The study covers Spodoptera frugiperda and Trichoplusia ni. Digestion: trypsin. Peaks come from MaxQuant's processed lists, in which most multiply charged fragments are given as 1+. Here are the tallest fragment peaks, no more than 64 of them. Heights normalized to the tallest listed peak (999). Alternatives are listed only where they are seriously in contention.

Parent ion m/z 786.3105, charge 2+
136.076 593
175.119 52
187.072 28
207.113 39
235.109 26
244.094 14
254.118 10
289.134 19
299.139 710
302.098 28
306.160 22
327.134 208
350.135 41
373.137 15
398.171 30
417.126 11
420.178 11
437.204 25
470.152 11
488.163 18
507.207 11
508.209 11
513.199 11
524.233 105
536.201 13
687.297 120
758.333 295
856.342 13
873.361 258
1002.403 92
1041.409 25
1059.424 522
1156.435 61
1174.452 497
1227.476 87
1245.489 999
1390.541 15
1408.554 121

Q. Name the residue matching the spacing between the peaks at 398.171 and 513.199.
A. It works out to 115.028, which fits aspartate (D) (residue mass 115.027).

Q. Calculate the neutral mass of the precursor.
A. 1570.606 Da = 2 × (m/z − 1.00728).

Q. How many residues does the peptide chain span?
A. Residues: 13.

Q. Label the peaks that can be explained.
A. y1 +R at 175.119 | y2 +M at 306.160 | y3 +M at 437.204 | y4 +S at 524.233 | y5 +Y at 687.297 | y6 +A at 758.333 | y7 +D at 873.361 | y8 +E at 1002.403 | y9 +G at 1059.424 | y10 +D at 1174.452 | y11 +A at 1245.489 | y12 +Y at 1408.554 | b2 +YY at 327.134 | b3 +A at 398.171 | b4 +D at 513.199 | y2-NH3 at 289.134 | y3-NH3 at 420.178 | y4-NH3 at 507.207 | y7-NH3 at 856.342 | y9-H2O at 1041.409 | y10-H2O at 1156.435 | y11-H2O at 1227.476 | y12-H2O at 1390.541 | a2 at 299.139 | int. AD at 187.072 | int. YA-CO at 207.113 | int. YA at 235.109 | int. ADG at 244.094 | int. DGE at 302.098 | int. YAD at 350.135 | int. ADGE at 373.137 | int. DGED at 417.126 | immonium Y at 136.076

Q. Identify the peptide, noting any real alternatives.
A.
1) YYADGEDAYSMMR: 99%

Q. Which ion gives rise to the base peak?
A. The identity of the m/z 1245.489 peak is y11: the last 11 residues (ADGEDAYSMMR), charge 1+.

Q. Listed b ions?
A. b2, b3 and b4.

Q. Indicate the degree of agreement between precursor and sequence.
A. Calculated m/z 786.3107 implies an error of -0.2 ppm.

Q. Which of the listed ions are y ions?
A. y1, y2, y3, y4, y5, y6, y7, y8, y9, y10, y11 and y12.